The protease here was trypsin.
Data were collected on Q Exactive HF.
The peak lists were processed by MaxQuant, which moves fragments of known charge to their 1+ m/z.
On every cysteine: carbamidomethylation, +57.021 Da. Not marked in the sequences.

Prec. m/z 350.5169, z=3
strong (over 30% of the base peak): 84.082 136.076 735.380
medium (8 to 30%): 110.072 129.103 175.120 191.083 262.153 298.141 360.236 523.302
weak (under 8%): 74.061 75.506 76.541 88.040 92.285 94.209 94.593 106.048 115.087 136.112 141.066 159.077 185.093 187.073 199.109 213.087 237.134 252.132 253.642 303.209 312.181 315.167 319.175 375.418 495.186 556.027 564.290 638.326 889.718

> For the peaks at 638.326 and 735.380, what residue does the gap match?
Delta = 97.054; match: proline (P) (residue mass 97.053).

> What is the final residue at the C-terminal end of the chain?
That is arginine (R).

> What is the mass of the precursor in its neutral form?
1048.529 Da = 3 × (m/z − 1.00728).

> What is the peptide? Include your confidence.
* KADPDYGKR (prob. 0.99)

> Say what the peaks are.
84.082 → imm. K-NH3
88.040 → imm. D
136.076 → imm. Y
159.077 → internal AD-CO
175.120 → y1
185.093 → internal DP-CO
187.073 → internal AD
213.087 → internal DP
253.642 → y4-NH3++
262.153 → y4++
298.141 → b3-NH3
315.167 → b3
360.236 → y3
523.302 → y4
638.326 → y5
735.380 → y6